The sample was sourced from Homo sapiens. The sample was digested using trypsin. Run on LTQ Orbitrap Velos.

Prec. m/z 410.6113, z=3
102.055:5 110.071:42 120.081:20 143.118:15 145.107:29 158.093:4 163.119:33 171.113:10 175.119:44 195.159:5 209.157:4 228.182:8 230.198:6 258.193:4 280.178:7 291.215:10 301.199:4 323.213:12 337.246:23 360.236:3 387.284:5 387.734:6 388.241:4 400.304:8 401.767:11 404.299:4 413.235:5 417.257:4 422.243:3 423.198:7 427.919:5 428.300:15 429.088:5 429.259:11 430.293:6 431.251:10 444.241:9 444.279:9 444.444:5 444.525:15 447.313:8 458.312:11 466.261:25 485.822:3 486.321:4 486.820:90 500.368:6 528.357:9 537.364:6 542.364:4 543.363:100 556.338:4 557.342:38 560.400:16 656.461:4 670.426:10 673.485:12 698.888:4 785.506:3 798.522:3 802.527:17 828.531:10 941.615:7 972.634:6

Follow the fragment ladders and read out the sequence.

For the precursor at m/z 410.6113 in charge state 3+, the neutral mass is 1228.812 Da.

y series, C-terminal end first, starting from the mass of water plus a proton (19.018):
y1 175.119: +156.101 = R
y2 447.313: +272.194 = K(+144.10)
y3 560.400: +113.087 = L/I
y4 673.485: +113.085 = L/I
y5 802.527: +129.042 = E
y7 972.634: +170.107 = maybe A + V, or G + L/I; order not shown
MH+ - last y ion: 257.19 = L/I with the terminal +144.10

From a start of one proton (1.007), the b ions read from the N-terminal end:
b1 258.193: +257.186 = L/I with the terminal +144.10
b3 428.300: +170.107 = maybe A + V, or G + L/I; order not shown
b4 557.342: +129.042 = E
b5 670.426: +113.084 = L/I
MH+ minus water minus the last b ion: 541.38 = an unread stretch

Combined: (itraq4)-L[170.107 Da]ELLK(itraq4)R. These steps give only the mass of each gap. L = Leu or Ile.

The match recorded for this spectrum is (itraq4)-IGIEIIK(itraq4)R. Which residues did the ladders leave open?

- GI: calculated 170.106, observed 170.107
Peptide mass: 1228.811 Da (calculated).

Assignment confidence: 99%
Peak labels: 175.119 y1, 447.313 y2, 560.400 y3, 673.485 y4, 337.246 y4^2, 802.527 y5, 401.767 y5^2, 458.312 y6^2, 972.634 y7, 486.820 y7^2, 258.193 b1, 428.300 b3, 557.342 b4, 670.426 b5, 528.357 b7^2, 158.093 y1-NH3, 430.293 y2-NH3, 656.461 y4-NH3, 785.506 y5-NH3, 230.198 a1, 400.304 a3, 143.118 GI-CO internal, 171.113 GI internal, 102.055 Imm-E